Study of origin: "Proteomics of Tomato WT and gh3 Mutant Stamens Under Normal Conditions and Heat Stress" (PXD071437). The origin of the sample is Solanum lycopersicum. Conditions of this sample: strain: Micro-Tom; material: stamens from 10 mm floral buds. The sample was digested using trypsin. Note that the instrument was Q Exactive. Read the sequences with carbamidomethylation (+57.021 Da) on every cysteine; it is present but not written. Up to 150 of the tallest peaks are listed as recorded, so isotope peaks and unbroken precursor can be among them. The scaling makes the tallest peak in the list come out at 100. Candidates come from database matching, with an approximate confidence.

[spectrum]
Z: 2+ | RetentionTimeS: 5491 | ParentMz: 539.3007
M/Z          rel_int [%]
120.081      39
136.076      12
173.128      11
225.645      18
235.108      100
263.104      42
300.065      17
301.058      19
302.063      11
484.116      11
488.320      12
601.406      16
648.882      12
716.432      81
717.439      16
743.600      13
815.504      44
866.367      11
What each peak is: 235.11 (a_2) | 716.43 (y_6) | 815.50 (y_7) | 263.10 (b_2) | 120.08 (imm F) | 601.41 (y_5) | 717.44 (y_6 M+1) | 488.32 (y_4)
Candidates, best first:
1. DFVDIILSR (0.99)
Chemical formula: C49H80N12O15
Theoretical neutral mass: 1076.5866 Da
Mass error: +0.2 ppm
Intensity explained: 72%
Observed mass: 1076.587 Da
Order not shown by the fragments: D1-F2, I6-R9